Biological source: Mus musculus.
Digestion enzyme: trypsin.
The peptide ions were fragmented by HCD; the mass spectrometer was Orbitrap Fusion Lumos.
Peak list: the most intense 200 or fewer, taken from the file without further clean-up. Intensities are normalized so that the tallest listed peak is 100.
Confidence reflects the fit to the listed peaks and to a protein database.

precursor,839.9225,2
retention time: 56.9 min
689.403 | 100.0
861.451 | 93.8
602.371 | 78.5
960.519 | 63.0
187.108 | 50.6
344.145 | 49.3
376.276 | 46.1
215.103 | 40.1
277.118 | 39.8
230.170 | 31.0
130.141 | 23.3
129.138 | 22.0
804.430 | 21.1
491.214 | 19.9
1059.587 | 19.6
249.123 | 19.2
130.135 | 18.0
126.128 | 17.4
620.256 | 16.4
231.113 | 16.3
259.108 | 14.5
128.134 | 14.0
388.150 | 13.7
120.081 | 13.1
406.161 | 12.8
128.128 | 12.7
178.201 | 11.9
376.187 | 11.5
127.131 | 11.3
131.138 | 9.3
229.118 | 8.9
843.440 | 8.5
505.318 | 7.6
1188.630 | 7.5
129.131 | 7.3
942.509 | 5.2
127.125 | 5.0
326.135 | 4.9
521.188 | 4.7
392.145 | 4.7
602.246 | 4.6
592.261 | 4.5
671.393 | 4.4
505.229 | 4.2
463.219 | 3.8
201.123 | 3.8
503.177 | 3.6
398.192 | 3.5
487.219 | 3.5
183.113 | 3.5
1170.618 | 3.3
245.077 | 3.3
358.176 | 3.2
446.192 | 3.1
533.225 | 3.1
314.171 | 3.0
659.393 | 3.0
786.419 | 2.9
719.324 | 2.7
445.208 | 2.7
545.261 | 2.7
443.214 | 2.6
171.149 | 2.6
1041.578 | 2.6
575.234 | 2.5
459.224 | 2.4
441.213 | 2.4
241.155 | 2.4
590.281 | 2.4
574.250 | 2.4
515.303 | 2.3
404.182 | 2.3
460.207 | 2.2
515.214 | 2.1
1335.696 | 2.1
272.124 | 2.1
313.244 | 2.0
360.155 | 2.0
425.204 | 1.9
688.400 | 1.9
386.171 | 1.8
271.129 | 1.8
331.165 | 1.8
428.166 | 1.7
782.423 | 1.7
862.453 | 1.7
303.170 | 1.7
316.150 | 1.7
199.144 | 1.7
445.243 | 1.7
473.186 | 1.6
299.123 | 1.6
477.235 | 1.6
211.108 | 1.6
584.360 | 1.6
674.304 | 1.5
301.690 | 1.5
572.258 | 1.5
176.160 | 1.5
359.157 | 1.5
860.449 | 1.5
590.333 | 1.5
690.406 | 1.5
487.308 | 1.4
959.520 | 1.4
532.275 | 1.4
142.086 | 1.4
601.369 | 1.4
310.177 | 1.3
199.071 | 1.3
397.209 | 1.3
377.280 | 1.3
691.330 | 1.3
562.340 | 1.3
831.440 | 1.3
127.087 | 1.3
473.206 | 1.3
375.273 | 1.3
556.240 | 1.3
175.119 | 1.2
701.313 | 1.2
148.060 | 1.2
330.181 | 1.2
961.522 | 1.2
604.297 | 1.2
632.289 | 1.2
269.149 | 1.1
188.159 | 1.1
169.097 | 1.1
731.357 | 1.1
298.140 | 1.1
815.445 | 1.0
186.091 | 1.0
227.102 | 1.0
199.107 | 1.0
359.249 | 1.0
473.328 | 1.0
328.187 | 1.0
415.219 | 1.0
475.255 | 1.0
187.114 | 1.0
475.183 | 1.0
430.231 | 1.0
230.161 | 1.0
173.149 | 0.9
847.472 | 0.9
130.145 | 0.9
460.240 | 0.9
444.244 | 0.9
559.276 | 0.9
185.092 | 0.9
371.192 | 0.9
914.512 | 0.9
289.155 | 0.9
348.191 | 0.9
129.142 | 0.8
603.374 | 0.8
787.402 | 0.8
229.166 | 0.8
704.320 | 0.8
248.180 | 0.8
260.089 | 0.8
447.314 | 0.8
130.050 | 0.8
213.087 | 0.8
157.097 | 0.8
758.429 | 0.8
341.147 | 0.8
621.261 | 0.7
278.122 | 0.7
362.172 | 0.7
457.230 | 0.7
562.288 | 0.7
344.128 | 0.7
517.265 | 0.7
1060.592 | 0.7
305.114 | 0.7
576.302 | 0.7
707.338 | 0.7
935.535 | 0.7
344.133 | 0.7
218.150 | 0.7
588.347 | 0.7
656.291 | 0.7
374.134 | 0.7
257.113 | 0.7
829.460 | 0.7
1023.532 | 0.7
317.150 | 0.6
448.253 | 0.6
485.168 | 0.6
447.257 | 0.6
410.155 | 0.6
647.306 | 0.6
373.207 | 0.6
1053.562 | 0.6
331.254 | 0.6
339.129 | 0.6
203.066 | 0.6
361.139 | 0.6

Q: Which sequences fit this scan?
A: DVEFEVVGDSPEK[TMT6plex] - confident

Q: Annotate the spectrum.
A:
| m/z | ion |
|---|---|
| 689.40 | y4 |
| 861.45 | y6 |
| 602.37 | y3 |
| 960.52 | y7 |
| 187.11 | a2 |
| 344.15 | b3 |
| 376.28 | y1 |
| 215.10 | b2 |
| 277.12 | internal-EF |
| 230.17 | tag ion |
| 130.14 | reporter ion |
| 129.14 | reporter ion |
| 804.43 | y5 |
| 491.21 | b4 |
| 1059.59 | y8 |
| 249.12 | internal-EF-CO |
| 130.14 | reporter ion |
| 126.13 | reporter ion |
| 620.26 | b5 |
| 259.11 | internal-EF-H2O |
| 128.13 | reporter ion |
| 388.15 | internal-EFE-H2O |
| 120.08 | imm F |
| 406.16 | internal-EFE |
| 128.13 | reporter ion |
| 376.19 | internal-VEF |
| 127.13 | reporter ion |
| 131.14 | reporter ion |
| 229.12 | internal-VE |
| 843.44 | y6-H2O |
| 505.32 | y2 |
| 1188.63 | y9 |
| 129.13 | reporter ion |
| 942.51 | y7-H2O |
| 127.13 | reporter ion |
| 326.14 | b3-H2O |
| 602.25 | b5-H2O |
| 592.26 | a5 |
| 671.39 | y4-H2O |
| 505.23 | internal-VEFE |
| 463.22 | a4 |
| 201.12 | internal-VE-CO |
| 1170.62 | y9-H2O |
| 358.18 | internal-VEF-H2O |
| 786.42 | y5-H2O |
| 719.32 | b6 |
| 171.15 | internal-VV-CO |
| 1041.58 | y8-H2O |
| 1335.70 | y10 |
| 272.12 | internal-VGD |
| 862.45 | y6 isotope |
| 316.15 | a3 |
| 199.14 | internal-VV |
| 211.11 | internal-VE-H2O |
| 584.36 | y3-H2O |
| 359.16 | internal-VGDS |
| 690.41 | y4 isotope |
| 487.31 | y2-H2O |
| 310.18 | internal-EVV-H2O |
| 377.28 | y1 isotope |
| 691.33 | a6 |
| 473.21 | b4-H2O |
| 701.31 | b6-H2O |
| 961.52 | y7 isotope |
| 227.10 | internal-PE |
| 199.11 | internal-PE-CO |
| 359.25 | y1-NH3 |
| 328.19 | internal-EVV |
| 475.26 | internal-FEVV |
| 130.15 | reporter ion |
| 185.09 | internal-SP |
| 371.19 | internal-VVGD |
| 129.14 | reporter ion |
| 603.37 | y3 isotope |
| 787.40 | y5-NH3 |
| 260.09 | internal-GDS |
| 157.10 | internal-VG |
| 621.26 | b5 isotope |
| 278.12 | internal-EF isotope |
| 1060.59 | y8 isotope |
| 203.07 | internal-DS |

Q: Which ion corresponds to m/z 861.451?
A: The signal at m/z 861.451 is annotated y6: the last 6 residues (GDSPEK), charge 1+.

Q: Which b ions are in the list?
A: b2, b3, b4, b5 and b6.

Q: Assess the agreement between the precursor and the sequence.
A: m/z calculated: 839.9223. Resulting error: +0.2 ppm.